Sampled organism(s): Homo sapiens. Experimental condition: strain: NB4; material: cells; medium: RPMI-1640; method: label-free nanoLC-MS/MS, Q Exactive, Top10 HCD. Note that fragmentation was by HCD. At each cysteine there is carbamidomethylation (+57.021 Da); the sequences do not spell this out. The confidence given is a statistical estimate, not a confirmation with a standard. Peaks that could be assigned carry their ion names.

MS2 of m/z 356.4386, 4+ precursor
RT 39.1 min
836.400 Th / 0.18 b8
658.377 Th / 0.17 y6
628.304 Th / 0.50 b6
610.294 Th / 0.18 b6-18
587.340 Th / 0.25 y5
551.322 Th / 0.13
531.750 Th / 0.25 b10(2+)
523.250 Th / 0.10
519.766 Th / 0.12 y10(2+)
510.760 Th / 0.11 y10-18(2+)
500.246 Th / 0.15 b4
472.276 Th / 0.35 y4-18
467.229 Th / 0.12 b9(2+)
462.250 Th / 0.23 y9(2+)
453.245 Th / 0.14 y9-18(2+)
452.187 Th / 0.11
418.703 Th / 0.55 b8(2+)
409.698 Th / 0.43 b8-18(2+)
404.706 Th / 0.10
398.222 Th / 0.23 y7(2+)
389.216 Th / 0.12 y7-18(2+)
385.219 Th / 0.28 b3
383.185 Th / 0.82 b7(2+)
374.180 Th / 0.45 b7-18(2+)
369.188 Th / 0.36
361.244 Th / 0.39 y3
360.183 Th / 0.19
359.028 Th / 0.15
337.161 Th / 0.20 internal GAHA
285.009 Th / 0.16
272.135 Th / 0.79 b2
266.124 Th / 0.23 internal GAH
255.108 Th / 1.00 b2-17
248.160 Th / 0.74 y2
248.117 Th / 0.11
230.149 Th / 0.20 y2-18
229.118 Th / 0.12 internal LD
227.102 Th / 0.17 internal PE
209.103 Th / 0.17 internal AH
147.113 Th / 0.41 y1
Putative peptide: DRLDGAHAPELTK (very strong, 99%)
Modified residues: none
Calculated mass: 1421.7263 Da
Matched intensity: 88%
Backbone bonds with an ion: 10 of 12
Precursor neutral mass: 1421.725 Da